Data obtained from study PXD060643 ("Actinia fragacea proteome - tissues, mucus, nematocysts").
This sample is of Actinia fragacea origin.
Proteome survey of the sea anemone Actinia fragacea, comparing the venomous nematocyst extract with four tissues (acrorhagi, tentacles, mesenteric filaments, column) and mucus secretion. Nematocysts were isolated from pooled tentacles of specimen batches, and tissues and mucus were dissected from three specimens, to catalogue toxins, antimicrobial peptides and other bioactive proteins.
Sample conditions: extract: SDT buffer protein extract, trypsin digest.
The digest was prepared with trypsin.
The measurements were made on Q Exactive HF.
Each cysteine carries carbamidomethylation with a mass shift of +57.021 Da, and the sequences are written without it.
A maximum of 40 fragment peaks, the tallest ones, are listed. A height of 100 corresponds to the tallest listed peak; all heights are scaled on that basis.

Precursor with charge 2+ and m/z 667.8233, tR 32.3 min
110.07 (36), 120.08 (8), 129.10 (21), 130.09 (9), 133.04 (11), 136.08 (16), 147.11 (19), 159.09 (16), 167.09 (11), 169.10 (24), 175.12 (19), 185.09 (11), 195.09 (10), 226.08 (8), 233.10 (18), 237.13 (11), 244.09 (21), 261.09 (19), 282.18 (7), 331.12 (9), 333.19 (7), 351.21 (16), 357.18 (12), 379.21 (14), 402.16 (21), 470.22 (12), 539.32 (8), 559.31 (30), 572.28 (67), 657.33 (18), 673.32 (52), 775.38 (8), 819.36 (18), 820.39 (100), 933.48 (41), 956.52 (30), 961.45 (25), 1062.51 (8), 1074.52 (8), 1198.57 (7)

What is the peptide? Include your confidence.
1. ASNELFTPAGGDR: 99%

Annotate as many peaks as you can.
m/z 175.12: y1
m/z 572.28: y6
m/z 673.32: y7
m/z 820.39: y8
m/z 933.48: y9
m/z 1062.51: y10
m/z 402.16: b4
m/z 331.12: int. SNE
m/z 357.18: int. NEL
m/z 120.08: immonium F

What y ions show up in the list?
y1, y6, y7, y8, y9 and y10.

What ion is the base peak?
The signal at m/z 820.39 corresponds to y8, namely the last 8 residues (FTPAGGDR), charge 1+.

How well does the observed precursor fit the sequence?
The deviation from the calculated m/z of 667.8204 is +4.3 ppm.

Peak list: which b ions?
b4.